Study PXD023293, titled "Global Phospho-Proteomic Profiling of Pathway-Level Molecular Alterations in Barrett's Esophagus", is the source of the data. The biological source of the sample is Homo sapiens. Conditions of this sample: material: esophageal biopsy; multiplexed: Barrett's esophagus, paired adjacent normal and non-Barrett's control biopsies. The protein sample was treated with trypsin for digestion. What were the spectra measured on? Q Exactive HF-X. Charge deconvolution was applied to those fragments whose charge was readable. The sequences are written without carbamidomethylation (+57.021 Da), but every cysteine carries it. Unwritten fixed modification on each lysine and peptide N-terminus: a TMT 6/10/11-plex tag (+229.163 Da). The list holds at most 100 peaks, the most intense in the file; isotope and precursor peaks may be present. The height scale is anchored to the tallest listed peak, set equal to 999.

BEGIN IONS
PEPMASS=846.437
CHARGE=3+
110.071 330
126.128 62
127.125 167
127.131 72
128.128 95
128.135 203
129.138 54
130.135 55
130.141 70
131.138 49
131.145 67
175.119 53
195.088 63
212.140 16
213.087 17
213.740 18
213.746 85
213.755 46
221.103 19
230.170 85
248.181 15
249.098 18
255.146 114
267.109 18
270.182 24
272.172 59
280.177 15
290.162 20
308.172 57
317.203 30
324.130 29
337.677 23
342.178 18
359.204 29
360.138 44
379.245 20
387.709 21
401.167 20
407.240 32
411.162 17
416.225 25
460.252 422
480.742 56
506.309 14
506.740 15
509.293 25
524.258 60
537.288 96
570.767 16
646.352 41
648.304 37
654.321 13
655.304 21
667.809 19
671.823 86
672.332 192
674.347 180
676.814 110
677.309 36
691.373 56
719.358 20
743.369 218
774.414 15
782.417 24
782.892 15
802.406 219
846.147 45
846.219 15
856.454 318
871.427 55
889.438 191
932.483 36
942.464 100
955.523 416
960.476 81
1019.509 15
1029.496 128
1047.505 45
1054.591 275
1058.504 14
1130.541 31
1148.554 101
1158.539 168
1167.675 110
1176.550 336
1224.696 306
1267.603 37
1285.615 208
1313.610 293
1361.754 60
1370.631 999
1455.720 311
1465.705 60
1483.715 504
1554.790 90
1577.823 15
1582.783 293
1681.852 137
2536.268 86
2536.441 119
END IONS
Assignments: {"1370.631": "b11", "1483.715": "b12", "460.252": "y4", "955.523": "y9", "1176.550": "b9", "110.071": "imm(H)", "856.454": "y8", "1455.720": "a12", "1224.696": "y12", "1582.783": "b13", "1313.610": "b10", "1054.591": "y10", "802.406": "b5", "743.369": "y7", "1285.615": "a10", "128.135": "tag reporter", "672.332": "y6", "889.438": "b6", "674.347": "b4", "1158.539": "b9-H2O", "127.125": "tag reporter", "1681.852": "b14", "1029.496": "b8-H2O", "255.146": "y2-NH3", "1167.675": "y11", "676.814": "b11-H2O 2+", "1148.554": "a9", "942.464": "b7-H2O", "537.288": "b3", "128.128": "tag reporter", "1554.790": "a13", "230.170": "cleaved tag", "960.476": "b7", "127.131": "tag reporter", "130.141": "tag reporter", "131.145": "tag reporter", "195.088": "HG internal", "126.128": "tag reporter", "524.258": "b8 2+", "1361.754": "y13", "1465.705": "b12-H2O", "272.172": "y2", "308.172": "HGL internal", "480.742": "b7 2+", "130.135": "tag reporter", "871.427": "b6-H2O", "129.138": "tag reporter", "175.119": "y1", "131.138": "tag reporter", "1047.505": "b8", "646.352": "a4", "648.304": "b10-H2O 2+", "677.309": "b11-H2O 2+ M+1", "932.483": "y18 2+", "407.240": "HGLV internal", "317.203": "b1", "324.130": "EHG internal", "359.204": "y3", "509.293": "a3", "270.182": "GLV internal", "337.677": "b4 2+", "655.304": "y6-NH3", "401.167": "PDTS internal", "249.098": "EH-H2O internal", "342.178": "y3-NH3", "267.109": "EH internal", "411.162": "SEHG internal", "213.087": "PD internal", "774.414": "a5", "1019.509": "a8", "1577.823": "y15", "782.892": "b13-H2O 2+", "654.321": "y6-H2O"}
Candidates:
  SGYHQSASEHGLVVIAPDTSPR (confident, 99%)
Mods: only the fixed ones
Molecular formula: C107[13C]4H174N31[15N]O36
Theoretical neutral mass: 2536.2873 Da
Matched intensity: 91%
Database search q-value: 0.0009
Protein match: S-formylglutathione hydrolase (ESD, P10768)
Taxon: Homo sapiens
Neutral mass: 2536.289 Da
Order not fixed by the main ion series: G2-Y3, P17-D18